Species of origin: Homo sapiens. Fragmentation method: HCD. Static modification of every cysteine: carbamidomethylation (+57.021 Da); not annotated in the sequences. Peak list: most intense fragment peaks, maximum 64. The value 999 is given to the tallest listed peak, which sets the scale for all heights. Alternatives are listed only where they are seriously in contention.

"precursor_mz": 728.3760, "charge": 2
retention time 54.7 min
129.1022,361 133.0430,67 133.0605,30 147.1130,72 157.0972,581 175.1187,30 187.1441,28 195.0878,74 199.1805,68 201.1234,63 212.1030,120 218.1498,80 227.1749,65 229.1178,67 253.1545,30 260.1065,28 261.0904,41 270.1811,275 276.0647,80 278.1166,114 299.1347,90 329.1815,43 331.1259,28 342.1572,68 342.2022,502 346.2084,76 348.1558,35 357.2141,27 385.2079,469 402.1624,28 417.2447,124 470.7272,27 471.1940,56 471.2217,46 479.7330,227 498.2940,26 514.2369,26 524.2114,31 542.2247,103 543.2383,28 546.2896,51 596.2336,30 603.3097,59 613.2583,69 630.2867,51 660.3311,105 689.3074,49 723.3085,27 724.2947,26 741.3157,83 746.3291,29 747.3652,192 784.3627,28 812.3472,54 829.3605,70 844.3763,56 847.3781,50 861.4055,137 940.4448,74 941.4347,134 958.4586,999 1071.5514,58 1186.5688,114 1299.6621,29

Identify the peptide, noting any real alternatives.
(+43.01)-LLDLPNSGGEAQAK
Certainty: almost certain, 99%
Close rivals: none

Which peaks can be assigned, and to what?
a1 = 129.1022, y1 = 147.1130, b1 = 157.0972, y2-17 = 201.1234, internal PN = 212.1030, y2 = 218.1498, internal LD = 229.1178, b2 = 270.1811, internal PNS = 299.1347, y3-17 = 329.1815, internal SGGE = 331.1259, internal LDL = 342.2022, y3 = 346.2084, a3 = 357.2141, b3 = 385.2079, y4 = 417.2447, y10-18^2 = 470.7272, y10-17^2 = 471.2217, y10^2 = 479.7330, b4 = 498.2940, internal PNSGGE = 542.2247, y5 = 546.2896, y6 = 603.3097, y7 = 660.3311, y8 = 747.3652, y9-17 = 844.3763, y9 = 861.4055, y10-18 = 940.4448, y10-17 = 941.4347, y10 = 958.4586, y11 = 1071.5514, y12 = 1186.5688, y13 = 1299.6621

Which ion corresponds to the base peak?
For m/z 958.4586, the assignment is y10: the last 10 residues (PNSGGEAQAK), charge 1+.

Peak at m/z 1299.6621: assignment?
The signal at m/z 1299.6621 corresponds to y13, namely the last 13 residues (LDLPNSGGEAQAK), charge 1+.

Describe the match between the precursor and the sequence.
Taking 728.3755 as the calculated m/z, the error equals +0.6 ppm.